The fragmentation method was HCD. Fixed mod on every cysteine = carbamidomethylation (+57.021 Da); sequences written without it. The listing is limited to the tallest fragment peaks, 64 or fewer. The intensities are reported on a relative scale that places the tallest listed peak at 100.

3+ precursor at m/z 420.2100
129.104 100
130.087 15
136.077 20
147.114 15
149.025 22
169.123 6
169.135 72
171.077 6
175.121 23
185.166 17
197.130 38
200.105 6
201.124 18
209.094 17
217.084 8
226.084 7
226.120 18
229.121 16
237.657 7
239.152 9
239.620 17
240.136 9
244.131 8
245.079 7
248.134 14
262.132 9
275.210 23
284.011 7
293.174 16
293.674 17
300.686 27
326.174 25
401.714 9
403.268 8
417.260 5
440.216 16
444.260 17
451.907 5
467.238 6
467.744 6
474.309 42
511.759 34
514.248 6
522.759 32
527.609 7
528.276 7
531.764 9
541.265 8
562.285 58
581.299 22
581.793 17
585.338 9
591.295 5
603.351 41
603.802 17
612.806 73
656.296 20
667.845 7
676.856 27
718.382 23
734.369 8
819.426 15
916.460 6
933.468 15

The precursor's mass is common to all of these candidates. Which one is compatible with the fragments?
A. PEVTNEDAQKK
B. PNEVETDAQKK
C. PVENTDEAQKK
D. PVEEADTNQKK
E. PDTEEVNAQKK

C, i.e. PVENTDEAQKK. Totals of matched b and y ions: 11 for A, 8 for B, 17 for C, 9 for D and 6 for E.

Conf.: 0.90
Assigned peaks: 129.104 y1-H2O | 169.135 a2 | 474.309 y4 | 603.351 y5 | 197.130 b2 | 522.759 y9-H2O²⁺ | 326.174 b3 | 275.210 y2 | 718.382 y6 | 581.299 y10²⁺ | 656.296 b6 | 440.216 b4 | 293.174 y5-H2O²⁺ | 819.426 y7 | 933.468 y8 | 147.114 y1 | 130.087 y1-NH3 | 531.764 y9²⁺ | 585.338 y5-H2O | 403.268 y3 | 541.265 b5 | 237.657 y4²⁺ | 467.744 y8²⁺ isotope | 467.238 y8²⁺